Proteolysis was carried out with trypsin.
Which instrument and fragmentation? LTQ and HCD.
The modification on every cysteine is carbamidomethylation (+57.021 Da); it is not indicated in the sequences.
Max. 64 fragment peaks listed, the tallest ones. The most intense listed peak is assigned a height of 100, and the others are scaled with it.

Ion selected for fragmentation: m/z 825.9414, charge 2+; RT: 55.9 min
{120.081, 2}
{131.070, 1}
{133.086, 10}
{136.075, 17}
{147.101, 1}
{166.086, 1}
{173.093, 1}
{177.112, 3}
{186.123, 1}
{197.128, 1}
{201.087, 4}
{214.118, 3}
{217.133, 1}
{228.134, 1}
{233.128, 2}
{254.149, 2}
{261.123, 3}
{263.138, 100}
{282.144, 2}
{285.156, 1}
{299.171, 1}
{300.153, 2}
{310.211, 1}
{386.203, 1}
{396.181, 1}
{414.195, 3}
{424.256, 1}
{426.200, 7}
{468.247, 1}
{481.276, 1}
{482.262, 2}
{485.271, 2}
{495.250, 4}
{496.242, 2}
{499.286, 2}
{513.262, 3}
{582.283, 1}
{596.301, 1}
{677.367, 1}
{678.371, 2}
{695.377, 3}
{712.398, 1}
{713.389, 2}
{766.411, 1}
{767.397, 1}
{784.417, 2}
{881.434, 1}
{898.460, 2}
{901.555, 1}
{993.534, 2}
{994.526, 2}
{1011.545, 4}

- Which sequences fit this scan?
  EAVNVSLANLLTYPF (almost certain, 99%)

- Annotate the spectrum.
  y1: 166.086
y2: 263.138
y3: 426.200
b2: 201.087
b3: 300.153
b4: 414.195
b5: 513.262
b8: 784.417
b9: 898.460
b10: 1011.545
b3-H2O: 282.144
b5-H2O: 495.250
b5-NH3: 496.242
b6-H2O: 582.283
b7-H2O: 695.377
b8-H2O: 766.411
b8-NH3: 767.397
b9-NH3: 881.434
b10-H2O: 993.534
b10-NH3: 994.526
a2: 173.093
a4: 386.203
a5: 485.271
int. VN-CO: 186.123
int. VN: 214.118
int. NL: 228.134
int. YP-CO: 233.128
int. YP: 261.123
int. AVN: 285.156
int. LAN: 299.171
immonium F: 120.081
immonium Y: 136.075

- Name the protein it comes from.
  Beta carbonic anhydrase 1, chloroplastic (BCA1, P27140), residues 283 to 297 (other genes whose proteins hold it: 7).

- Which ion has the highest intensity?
  The ion y2 gives the peak at m/z 263.138; it corresponds to the last 2 residues (PF), charge 1+.